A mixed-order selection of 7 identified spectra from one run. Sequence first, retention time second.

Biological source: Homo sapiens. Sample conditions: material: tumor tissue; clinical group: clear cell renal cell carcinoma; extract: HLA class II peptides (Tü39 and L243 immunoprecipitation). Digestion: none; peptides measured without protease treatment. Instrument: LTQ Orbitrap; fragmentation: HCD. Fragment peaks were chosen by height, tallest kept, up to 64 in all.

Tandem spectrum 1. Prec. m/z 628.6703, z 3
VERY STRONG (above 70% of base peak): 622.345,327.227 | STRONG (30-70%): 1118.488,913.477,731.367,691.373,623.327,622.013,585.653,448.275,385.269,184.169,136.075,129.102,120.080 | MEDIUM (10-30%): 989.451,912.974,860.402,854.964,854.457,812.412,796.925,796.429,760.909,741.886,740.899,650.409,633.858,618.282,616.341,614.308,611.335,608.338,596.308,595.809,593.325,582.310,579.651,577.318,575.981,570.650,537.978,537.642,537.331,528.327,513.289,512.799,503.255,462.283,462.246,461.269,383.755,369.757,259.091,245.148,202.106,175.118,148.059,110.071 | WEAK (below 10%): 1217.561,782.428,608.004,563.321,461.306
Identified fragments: {"b(11)++": 691.373, "b(7)++": 448.275, "y(9)": 1118.488, "y(6)": 731.367, "b(9)++": 577.318, "b(5)-NH3": 650.409, "y(7)": 860.402, "y(8)": 989.451, "y(4)": 503.255, "b(12)-NH3++": 760.909, "b(13)-NH3++ isotope": 796.925, "b(6)++": 383.755, "y(5)": 618.282, "b(13)-NH3++": 796.429, "b(10)++": 633.858, "b(8)++": 512.799, "y(2)-NH3": 259.091, "y(1)": 148.059, "y(10)": 1217.561}
ID: RRIQLVEEELDRAQE 99%
RT (min): 50.0

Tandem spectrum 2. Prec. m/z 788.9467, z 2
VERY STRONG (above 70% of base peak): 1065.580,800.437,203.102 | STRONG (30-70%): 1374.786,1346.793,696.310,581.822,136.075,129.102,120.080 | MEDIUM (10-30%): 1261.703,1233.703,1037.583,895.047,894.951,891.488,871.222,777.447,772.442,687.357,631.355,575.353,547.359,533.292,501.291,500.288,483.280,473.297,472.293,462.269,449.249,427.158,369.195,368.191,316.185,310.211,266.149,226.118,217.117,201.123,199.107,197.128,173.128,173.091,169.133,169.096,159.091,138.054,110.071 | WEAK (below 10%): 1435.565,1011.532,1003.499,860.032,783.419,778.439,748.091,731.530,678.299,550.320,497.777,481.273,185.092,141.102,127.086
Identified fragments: {"y(2)": 203.102, "b(10)": 1065.580, "b(7)": 800.437, "a(13)": 1346.793, "b(13)": 1374.786, "F immonium": 120.080, "b(11)++": 581.822, "a(7)": 772.442, "internal-PV": 197.128, "y(8)": 777.447, "b(10)++": 533.292, "internal-PPAPV": 462.269, "a(10)": 1037.583, "a(12)": 1233.703, "internal-PV-CO": 169.133, "b(8)++": 449.249, "internal-PPA": 266.149, "internal-PVL": 310.211, "b(12)": 1261.703, "b(12)++": 631.355, "y(3)": 316.185, "internal-PPAPVL": 575.353, "internal-PA": 169.096, "b(6)": 687.357, "internal-PA-CO": 141.102, "b(7)-NH3": 783.419, "b(9)++": 497.777, "y(2)-H2O": 185.092}
ID: QSPRAFIPPAPVLPS 99%
RT (min): 73.3

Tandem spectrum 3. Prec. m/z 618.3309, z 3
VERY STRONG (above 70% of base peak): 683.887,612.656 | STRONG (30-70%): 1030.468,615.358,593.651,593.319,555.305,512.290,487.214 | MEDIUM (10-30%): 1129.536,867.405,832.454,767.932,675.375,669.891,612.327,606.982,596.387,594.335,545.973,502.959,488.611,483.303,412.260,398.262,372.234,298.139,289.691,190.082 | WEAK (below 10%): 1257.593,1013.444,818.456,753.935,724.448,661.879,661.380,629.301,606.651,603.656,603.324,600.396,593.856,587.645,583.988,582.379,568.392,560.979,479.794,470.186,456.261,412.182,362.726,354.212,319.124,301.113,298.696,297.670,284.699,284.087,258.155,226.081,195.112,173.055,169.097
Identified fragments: {"precursor-NH3+++": 612.656, "b(11)++": 683.887, "b(10)++": 615.358, "y(9)": 1030.468, "y(5)": 487.214, "b(14)++": 832.454, "b(13)++": 767.932, "precursor-H2O+++": 612.327, "y(8)": 867.405, "y(10)": 1129.536, "b(4)": 483.303, "b(11)-NH3++": 675.375, "b(5)": 596.387, "b(5)-H2O++": 289.691, "y(2)": 190.082, "b(7)++": 412.260, "internal-PAE": 298.139, "y(2)-NH3": 173.055, "y(5)-NH3": 470.186, "y(9)-NH3": 1013.444, "y(3)-H2O": 301.113, "b(2)": 258.155, "b(6)++": 362.726, "internal-PA": 169.097, "y(3)": 319.124, "internal-PAEN": 412.182, "b(5)++": 298.696, "a(5)": 568.392, "y(11)": 1257.593, "y(11)++": 629.301, "b(6)": 724.448, "b(6)-NH3++": 354.212}
ID: RTPKIQVYSRHPAENG 99%
RT (min): 31.2

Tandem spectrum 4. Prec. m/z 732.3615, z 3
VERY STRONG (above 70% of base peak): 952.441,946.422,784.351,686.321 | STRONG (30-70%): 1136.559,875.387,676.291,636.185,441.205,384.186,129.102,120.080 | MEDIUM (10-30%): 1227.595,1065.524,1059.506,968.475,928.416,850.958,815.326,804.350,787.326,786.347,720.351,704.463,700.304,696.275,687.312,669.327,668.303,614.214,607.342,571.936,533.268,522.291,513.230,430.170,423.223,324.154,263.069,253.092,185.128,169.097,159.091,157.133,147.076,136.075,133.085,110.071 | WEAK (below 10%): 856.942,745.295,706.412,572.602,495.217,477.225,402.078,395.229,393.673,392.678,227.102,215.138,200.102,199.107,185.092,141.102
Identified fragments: {"y(8)": 946.422, "y(3)": 384.186, "y(7)": 875.387, "b(11)": 1136.559, "y(5)": 676.291, "y(9)": 1059.506, "y(6)-NH3": 787.326, "H immonium": 110.071, "b(2)": 185.128, "y(6)": 804.350, "internal-PPEVV": 522.291, "Y immonium": 136.075, "internal-AP": 169.097, "y(4)": 513.230, "internal-PPEV": 423.223, "b(6)": 607.342, "internal-PPE": 324.154, "b(9)": 968.475, "internal-YEH": 430.170, "internal-HD": 253.092, "a(2)": 157.133, "y(8)-H2O": 928.416, "b(10)": 1065.524, "internal-PPEVVM[Oxidation]": 669.327, "internal-M[Oxidation]D": 263.069, "y(11)": 1227.595, "b(7)": 706.412, "y(4)-H2O": 495.217, "y(6)-H2O++": 393.673, "internal-PE": 227.102, "internal-AP-CO": 141.102, "internal-AQ": 200.102, "internal-PE-CO": 199.107}
ID: LAPPEVVM[Oxidation]DPALAAQYEHDL 99%
RT (min): 80.3

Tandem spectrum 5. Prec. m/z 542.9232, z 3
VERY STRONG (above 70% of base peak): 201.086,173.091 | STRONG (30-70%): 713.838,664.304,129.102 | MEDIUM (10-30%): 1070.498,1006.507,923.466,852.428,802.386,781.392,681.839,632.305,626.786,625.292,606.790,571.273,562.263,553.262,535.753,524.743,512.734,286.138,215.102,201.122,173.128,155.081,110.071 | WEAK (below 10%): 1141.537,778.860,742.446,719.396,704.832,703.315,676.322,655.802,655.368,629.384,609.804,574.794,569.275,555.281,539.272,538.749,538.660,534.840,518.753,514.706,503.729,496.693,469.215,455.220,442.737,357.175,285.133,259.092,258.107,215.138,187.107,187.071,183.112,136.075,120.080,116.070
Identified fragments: {"a(2)": 173.091, "b(2)": 201.086, "y(13)++": 664.304, "y(14)++": 713.838, "y(9)": 923.466, "y(12)++": 606.790, "y(11)++": 571.273, "y(6)": 625.292, "y(14)-CH4SO++": 681.839, "y(13)-CH4SO++": 632.305, "internal-SI": 201.122, "y(3)-H2O": 286.138, "y(8)": 852.428, "internal-VD": 215.102, "y(10)": 1070.498, "H immonium": 110.071, "y(10)-CH4SO": 1006.507, "y(7)": 781.392, "y(10)++": 535.753, "y(11)-H2O++": 562.263, "internal-SI-CO": 173.128, "internal-DA": 187.071, "internal-DAA": 258.107, "y(12)-CH4SO++": 574.794, "internal-SI-H2O": 183.112, "y(11)-CH4SO++": 539.272, "y(11)": 1141.537, "internal-VD-CO": 187.107, "y(14)-H2O++": 704.832, "internal-VDAA": 357.175}
ID: AEVDAAM[Oxidation]AARPHSIDG 99%
RT (min): 38.0

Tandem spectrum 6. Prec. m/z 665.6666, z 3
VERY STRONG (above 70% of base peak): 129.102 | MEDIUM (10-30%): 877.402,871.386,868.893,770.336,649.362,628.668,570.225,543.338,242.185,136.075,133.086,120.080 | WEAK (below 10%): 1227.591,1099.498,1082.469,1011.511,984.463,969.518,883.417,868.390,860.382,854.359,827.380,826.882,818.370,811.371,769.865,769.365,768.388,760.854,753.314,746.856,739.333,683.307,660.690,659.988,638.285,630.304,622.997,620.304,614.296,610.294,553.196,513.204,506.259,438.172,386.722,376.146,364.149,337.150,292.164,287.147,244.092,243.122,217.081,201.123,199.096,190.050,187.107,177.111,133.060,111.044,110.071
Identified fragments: {"y(7)": 770.336, "y(15)++": 877.402, "b(2)": 242.185, "y(5)": 570.225, "y(8)": 871.386, "F immonium": 120.080, "y(15)-NH3++": 868.893, "Y immonium": 136.075, "internal-TDF": 364.149, "H immonium": 110.071, "y(2)-H2O": 244.092, "y(10)": 1099.498, "y(6)": 683.307, "y(9)": 984.463, "internal-SL": 201.123, "y(15)-H2O++": 868.390, "y(4)": 513.204, "y(7)-NH3": 753.314, "internal-TD": 217.081, "y(13)-NH3++": 760.854, "b(6)": 768.388, "y(14)++ isotope": 827.380, "y(13)++ isotope": 769.865, "y(1)": 133.060, "y(3)": 376.146, "y(8)-NH3": 854.359, "y(11)": 1227.591, "y(13)++": 769.365, "precursor-NH3+++": 659.988, "y(5)-NH3": 553.196, "y(14)++": 826.882, "b(8)++": 506.259, "internal-GHNE": 438.172, "y(14)-NH3++": 818.370, "y(11)++": 614.296, "internal-YK": 292.164, "y(10)-NH3": 1082.469, "b(8)": 1011.511}
ID: LKTDFYKDLTSLGHNEN 99%
RT (min): 62.5

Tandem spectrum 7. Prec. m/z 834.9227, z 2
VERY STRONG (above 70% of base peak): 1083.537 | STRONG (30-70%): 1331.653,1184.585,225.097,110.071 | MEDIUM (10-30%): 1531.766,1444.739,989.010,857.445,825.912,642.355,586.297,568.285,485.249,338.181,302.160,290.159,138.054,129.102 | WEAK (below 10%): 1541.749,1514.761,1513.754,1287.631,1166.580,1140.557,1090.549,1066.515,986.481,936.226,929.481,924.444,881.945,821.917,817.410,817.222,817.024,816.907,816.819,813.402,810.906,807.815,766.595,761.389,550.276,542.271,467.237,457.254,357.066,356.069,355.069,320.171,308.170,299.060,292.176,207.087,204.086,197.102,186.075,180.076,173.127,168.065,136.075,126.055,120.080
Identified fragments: {"y(10)": 1083.537, "b(2)": 225.097, "H immonium": 110.071, "y(12)": 1331.653, "y(11)": 1184.585, "y(13)": 1444.739, "precursor-H2O++": 825.912, "y(14)": 1531.766, "b(3)": 338.181, "b(5)-H2O": 568.285, "b(4)": 485.249, "y(8)": 857.445, "b(5)": 586.297, "y(6)": 642.355, "b(3)-H2O": 320.171, "a(2)": 197.102, "b(2)-H2O": 207.087, "a(4)": 457.254, "F immonium": 120.080, "b(4)-H2O": 467.237, "y(10)++": 542.271, "y(9)": 986.481, "y(10)-NH3": 1066.515, "y(14)-H2O isotope": 1514.761, "y(14)-H2O": 1513.754, "b(14)++": 761.389, "y(11)-H2O": 1166.580}
ID: HSIFTPETNPRAGLE 99%
RT (min): 52.6